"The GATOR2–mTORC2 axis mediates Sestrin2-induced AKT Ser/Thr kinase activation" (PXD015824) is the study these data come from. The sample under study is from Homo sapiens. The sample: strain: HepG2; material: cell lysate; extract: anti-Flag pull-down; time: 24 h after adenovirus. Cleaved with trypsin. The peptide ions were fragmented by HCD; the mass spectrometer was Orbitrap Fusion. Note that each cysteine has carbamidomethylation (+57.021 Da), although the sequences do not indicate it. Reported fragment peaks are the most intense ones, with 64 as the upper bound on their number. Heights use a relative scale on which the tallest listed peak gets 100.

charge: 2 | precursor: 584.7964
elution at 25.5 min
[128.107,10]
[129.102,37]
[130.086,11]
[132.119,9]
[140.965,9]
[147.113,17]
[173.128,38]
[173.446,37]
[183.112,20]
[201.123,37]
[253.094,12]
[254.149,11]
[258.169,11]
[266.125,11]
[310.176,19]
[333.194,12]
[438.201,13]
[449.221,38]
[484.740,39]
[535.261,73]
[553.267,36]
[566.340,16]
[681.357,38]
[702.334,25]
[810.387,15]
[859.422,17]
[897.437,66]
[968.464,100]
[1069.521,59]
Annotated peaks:
y1 +K: 147.11
y2 +Y: 310.18
y4 +NE: 553.27
y5 +K: 681.36
y6 +E: 810.39
y7 +S: 897.44
y7 2+: 449.22
y8 +A: 968.46
y8 2+: 484.74
y9 +T: 1069.52
y9 2+: 535.26
b2 +VT: 201.12
b8: 859.42
y1-H2O: 129.10
y1-NH3: 130.09
b2-H2O: 183.11
b3-H2O: 254.15
a2: 173.13
Assignment: VTASEKNEYK [0.99]
Modifications: none
Molecular formula: C50H81N13O19
Error: +0.9 ppm
Matched intensity: 80%
Cleavages seen: 8 of 9
Protein match: Gem-associated protein 6 (GEMIN6, Q8WXD5)
Residues: 22-31
Taxon: Homo sapiens
Residues whose order the peaks leave open: N7-E8